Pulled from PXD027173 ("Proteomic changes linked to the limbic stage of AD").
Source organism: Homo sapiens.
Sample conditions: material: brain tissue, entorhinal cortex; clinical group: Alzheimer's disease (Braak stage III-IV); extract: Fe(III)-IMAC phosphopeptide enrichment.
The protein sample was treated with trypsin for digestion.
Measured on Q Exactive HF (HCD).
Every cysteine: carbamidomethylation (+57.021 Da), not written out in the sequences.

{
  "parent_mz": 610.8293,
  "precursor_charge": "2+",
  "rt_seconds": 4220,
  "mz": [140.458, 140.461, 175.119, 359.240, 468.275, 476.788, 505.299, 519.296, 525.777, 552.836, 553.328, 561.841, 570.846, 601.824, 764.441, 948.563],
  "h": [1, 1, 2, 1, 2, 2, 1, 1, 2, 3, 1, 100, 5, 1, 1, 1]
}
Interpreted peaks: 175.119 -> y1; 359.240 -> y3; 476.788 -> y9-H3PO4++; 505.299 -> y10-H3PO4++; 525.777 -> y9++; 561.841 -> prec-H3PO4++; 601.824 -> prec-H2O++; 764.441 -> b8-H3PO4; 948.563 -> b10-H3PO4
Top candidate: LGPGTRLS(+79.97)LAR [65%] or LGPGT(+79.97)RLSLAR [25%]
Localization is not certain.
Protein match: Glial fibrillary acidic protein (GFAP, P14136)
Protein's organism: Homo sapiens
Neutral mass: 1219.644 Da